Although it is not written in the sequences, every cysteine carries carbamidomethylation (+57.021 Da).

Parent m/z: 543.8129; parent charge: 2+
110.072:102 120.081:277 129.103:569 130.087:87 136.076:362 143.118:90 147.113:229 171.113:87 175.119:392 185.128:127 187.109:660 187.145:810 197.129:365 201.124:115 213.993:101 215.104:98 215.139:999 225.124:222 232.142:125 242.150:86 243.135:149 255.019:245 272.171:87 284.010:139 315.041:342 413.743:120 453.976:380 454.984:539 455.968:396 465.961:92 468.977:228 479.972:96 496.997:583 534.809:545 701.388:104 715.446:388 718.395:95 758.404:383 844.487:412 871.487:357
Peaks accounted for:
- 147.113: y1 +K
- 715.446: y7
- 844.487: y8 +E
- 243.135: b2 +EL
- 129.103: y1-H2O
- 130.087: y1-NH3
- 201.124: y2-NH3
- 413.743: y8-H2O(2+)
- 225.124: b2-H2O
- 215.139: a2
- 534.809: p-H2O(2+)
- 242.150: internal GAL
Best candidate: ELEGALQKAK 0.90
Monoisotopic mass: 1085.6081 Da | Share of listed intensity explained: 34% | Neutral mass: 1085.611 Da | Residues whose order the peaks leave open: E1-L2, G4-A9

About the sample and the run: Derived from Homo sapiens. Frag. method: HCD.